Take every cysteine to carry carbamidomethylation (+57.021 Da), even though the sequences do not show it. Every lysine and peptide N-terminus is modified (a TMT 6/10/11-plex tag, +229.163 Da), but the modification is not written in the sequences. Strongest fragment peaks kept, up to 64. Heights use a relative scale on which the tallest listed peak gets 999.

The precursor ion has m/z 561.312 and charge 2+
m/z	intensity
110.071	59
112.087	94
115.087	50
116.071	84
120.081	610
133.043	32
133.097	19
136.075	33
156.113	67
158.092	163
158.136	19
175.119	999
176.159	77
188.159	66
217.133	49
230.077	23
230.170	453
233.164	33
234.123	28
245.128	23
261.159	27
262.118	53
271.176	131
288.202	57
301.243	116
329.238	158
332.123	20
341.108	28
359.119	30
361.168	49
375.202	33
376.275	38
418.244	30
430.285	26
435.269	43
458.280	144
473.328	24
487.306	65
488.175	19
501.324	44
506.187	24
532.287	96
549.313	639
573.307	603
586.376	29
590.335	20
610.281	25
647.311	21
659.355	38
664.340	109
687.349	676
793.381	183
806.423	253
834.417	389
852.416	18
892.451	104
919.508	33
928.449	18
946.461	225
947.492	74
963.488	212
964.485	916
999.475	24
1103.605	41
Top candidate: VEDNFLR, probability 0.99
Formula: C47[13C]4H81N12[15N]O15 | Share of listed intensity explained: 72% | Backbone bonds with an ion: 6 of 6 | From protein: EF-hand domain-containing protein (NEMVEDRAFT_v1g201060, A7RRJ4) | Residues: 235-241 | Protein's organism: Nematostella vectensis | Precursor neutral mass: 1120.609 Da
Peak annotations:
- 175.119: y1
- 687.349: b4
- 549.313: y4
- 120.081: immonium F
- 573.307: b3
- 230.170: whole tag
- 834.417: b5
- 806.423: a5
- 793.381: y6
- 158.092: y1-17
- 329.238: b1
- 458.280: b2
- 271.176: y2-17
- 301.243: a1
- 664.340: y5
- 532.287: y4-17
- 112.087: immonium R-17
- 947.492: b6
- 288.202: y2
- 262.118: int(NF)
- 435.269: y3
- 659.355: a4
- 375.202: int(NFL)
- 233.164: int(FL-28)
- 919.508: a6
- 418.244: y3-17
- 359.119: int(EDN)
- 341.108: int(EDN-18)
- 234.123: int(NF-28)
- 261.159: int(FL)
- 430.285: a2
- 506.187: int(EDNF)
- 230.077: int(DN)
- 647.311: y5-17

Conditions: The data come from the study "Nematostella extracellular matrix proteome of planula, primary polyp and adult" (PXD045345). The biological source of the sample is Nematostella vectensis. Experimental condition: material: decellularized mesoglea (extracellular matrix). Proteins were digested with trypsin. The instrument used was Q Exactive.